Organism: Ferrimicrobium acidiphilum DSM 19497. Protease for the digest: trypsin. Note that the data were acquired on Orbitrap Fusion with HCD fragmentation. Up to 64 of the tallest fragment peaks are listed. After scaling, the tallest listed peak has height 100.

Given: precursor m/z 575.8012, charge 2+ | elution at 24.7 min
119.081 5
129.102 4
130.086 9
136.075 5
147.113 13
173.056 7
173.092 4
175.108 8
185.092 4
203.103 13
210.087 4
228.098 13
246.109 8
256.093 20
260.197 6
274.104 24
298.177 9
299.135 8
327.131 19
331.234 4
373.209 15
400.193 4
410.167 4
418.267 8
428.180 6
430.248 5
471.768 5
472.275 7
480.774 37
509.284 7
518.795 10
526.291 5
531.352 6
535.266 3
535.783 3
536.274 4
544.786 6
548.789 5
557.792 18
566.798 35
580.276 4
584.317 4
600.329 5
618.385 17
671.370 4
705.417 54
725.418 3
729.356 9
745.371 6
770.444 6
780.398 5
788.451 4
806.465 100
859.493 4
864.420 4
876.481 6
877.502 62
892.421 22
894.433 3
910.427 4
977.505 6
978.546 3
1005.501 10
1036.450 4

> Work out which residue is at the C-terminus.
It is lysine (K).

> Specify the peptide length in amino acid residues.
Peptide length = 12 residues.

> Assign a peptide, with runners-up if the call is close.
{"DGTATSSLSAIK": 0.99}

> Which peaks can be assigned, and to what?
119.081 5 none
129.102 4 y(1)-H2O
130.086 9 y(1)-NH3
136.075 5 none
147.113 13 y(1)
173.056 7 b(2)
173.092 4 int TA
175.108 8 none
185.092 4 none
203.103 13 none
210.087 4 none
228.098 13 none
246.109 8 a(3)
256.093 20 b(3)-H2O
260.197 6 y(2)
274.104 24 b(3)
298.177 9 none
299.135 8 none
327.131 19 b(4)-H2O
331.234 4 y(3)
373.209 15 none
400.193 4 none
410.167 4 none
418.267 8 y(4)
428.180 6 b(5)-H2O
430.248 5 y(9)-H2O++
471.768 5 none
472.275 7 none
480.774 37 y(10)-H2O++
509.284 7 y(11)-H2O++
518.795 10 none
526.291 5 none
531.352 6 y(5)
535.266 3 none
535.783 3 none
536.274 4 none
544.786 6 none
548.789 5 none
557.792 18 none
566.798 35 precursor-H2O++
580.276 4 none
584.317 4 none
600.329 5 none
618.385 17 y(6)
671.370 4 none
705.417 54 y(7)
725.418 3 none
729.356 9 none
745.371 6 none
770.444 6 none
780.398 5 none
788.451 4 y(8)-H2O
806.465 100 y(8)
859.493 4 y(9)-H2O
864.420 4 none
876.481 6 none
877.502 62 y(9)
892.421 22 none
894.433 3 none
910.427 4 none
977.505 6 none
978.546 3 y(10)
1005.501 10 none
1036.450 4 none

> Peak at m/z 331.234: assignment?
At m/z 331.234 the ion is y(3), which denotes the last 3 residues (AIK), charge 1+.